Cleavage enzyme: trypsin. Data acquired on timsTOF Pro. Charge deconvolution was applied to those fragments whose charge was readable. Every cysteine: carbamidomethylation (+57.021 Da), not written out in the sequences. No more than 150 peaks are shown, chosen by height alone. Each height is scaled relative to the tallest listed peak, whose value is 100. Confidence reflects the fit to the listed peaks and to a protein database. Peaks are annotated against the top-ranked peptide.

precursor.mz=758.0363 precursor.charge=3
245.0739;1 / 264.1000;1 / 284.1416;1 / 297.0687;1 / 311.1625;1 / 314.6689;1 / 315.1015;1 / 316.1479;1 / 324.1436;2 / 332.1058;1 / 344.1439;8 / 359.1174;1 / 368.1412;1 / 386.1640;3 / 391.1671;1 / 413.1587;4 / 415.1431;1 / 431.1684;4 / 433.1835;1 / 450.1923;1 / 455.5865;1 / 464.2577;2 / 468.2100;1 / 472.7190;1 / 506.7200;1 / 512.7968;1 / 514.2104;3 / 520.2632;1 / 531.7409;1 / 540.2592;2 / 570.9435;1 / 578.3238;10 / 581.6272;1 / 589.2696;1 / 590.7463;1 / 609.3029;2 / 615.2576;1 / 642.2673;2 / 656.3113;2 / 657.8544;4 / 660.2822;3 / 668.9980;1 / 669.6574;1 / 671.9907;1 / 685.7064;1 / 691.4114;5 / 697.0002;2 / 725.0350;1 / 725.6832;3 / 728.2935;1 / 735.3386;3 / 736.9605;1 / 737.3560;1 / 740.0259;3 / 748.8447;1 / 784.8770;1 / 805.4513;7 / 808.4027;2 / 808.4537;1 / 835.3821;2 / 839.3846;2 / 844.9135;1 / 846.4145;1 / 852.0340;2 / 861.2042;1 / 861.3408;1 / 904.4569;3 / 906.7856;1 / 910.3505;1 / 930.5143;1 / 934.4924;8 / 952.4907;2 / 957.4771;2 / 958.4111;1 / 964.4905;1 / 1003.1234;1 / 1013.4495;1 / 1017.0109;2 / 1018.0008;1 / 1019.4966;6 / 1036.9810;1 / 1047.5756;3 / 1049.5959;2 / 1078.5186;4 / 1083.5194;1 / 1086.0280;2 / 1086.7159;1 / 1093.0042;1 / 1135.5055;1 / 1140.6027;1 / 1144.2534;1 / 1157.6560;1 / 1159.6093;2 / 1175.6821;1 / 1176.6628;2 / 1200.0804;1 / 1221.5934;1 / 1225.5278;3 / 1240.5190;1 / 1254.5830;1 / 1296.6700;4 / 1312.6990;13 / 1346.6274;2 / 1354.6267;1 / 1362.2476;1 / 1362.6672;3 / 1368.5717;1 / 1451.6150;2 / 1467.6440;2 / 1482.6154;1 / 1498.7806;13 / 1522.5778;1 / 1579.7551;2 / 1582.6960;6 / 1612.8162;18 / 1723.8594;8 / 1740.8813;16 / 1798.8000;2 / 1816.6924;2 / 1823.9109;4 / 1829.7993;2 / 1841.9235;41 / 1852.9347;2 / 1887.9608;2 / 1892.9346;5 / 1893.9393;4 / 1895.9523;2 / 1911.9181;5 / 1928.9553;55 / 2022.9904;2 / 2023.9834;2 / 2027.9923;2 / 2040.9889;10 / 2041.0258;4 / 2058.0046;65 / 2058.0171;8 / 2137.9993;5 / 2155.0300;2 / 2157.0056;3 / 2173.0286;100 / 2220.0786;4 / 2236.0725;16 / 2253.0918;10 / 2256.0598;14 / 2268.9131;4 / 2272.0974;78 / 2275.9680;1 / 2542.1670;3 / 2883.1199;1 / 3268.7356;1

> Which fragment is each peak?
internal N[Deamidated]E = 245.0739; a3 = 316.1479; internal WH = 324.1436; internal N[Deamidated]ES = 332.1058; b3 = 344.1439; b4-H2O = 413.1587; b5-H2O = 514.2104; y5 = 578.3238; b6-H2O = 642.2673; b6 = 660.2822; y6 = 691.4114; y7 = 805.4513; b14-NH3^2 = 839.3846; y8 = 934.4924; y9 = 1047.5756; b10 = 1225.5278; y11 = 1312.6990; b12 = 1467.6440; y12 = 1498.7806; y13 = 1612.8162; y14-NH3 = 1723.8594; y14 = 1740.8813; y15-H2O = 1823.9109; y15 = 1841.9235; y16-NH3 = 1911.9181; y16 = 1928.9553; y17-NH3 = 2040.9889; y17 = 2058.0046; y18-H2O = 2155.0300; y18 = 2173.0286; prec = 2272.0974

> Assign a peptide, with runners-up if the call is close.
VN[Deamidated]ESTQNWHQLENIGNFIK (confidence 95%)